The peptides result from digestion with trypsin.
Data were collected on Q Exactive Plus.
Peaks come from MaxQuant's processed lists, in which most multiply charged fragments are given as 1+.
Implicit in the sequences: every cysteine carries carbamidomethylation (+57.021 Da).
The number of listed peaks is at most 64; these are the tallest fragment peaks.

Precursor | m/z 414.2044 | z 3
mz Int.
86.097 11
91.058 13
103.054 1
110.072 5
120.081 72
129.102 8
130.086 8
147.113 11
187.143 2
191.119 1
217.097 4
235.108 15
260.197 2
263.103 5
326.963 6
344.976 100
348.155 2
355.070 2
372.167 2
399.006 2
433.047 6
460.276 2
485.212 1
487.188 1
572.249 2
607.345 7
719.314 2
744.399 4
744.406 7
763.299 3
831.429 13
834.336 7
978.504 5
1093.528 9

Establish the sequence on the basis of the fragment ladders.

Neutral mass 1239.591 Da (precursor m/z 414.2044, 3+).

Starting from water plus a proton (19.018), the y series reads from the C-terminus:
y1 147.113: +128.095 = K
y2 260.197: +113.084 = L/I
y4 460.276: +200.079 = perhaps A + E (order unknown)
y5 607.345: +147.069 = F
y6 744.406: +137.061 = H
y7 831.429: +87.023 = S
y8 978.504: +147.075 = F
y9 1093.528: +115.024 = D
Beyond the last y ion, up to the whole peptide (MH+): 147.07 = F

What the steps support is FDFSHF(200.079 Da)LK; they leave the rest open. L = Leu or Ile.

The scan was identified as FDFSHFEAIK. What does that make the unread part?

- EA: calculated 200.080, observed 200.079
The whole peptide comes to 1239.592 Da, against 1239.591 measured.

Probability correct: 99%
Identified fragments:
  120.08 F immonium
  235.11 a2
  831.43 y7
  147.11 y1
  86.10 L/I immonium
  1093.53 y9
  130.09 y1-NH3
  129.10 y1-H2O
  744.41 y6
  607.35 y5
  110.07 H immonium
  978.50 y8
  263.10 b2
  348.16 int FEA
  460.28 y4
  260.20 y2
  372.17 int FSH
  485.21 int HFEA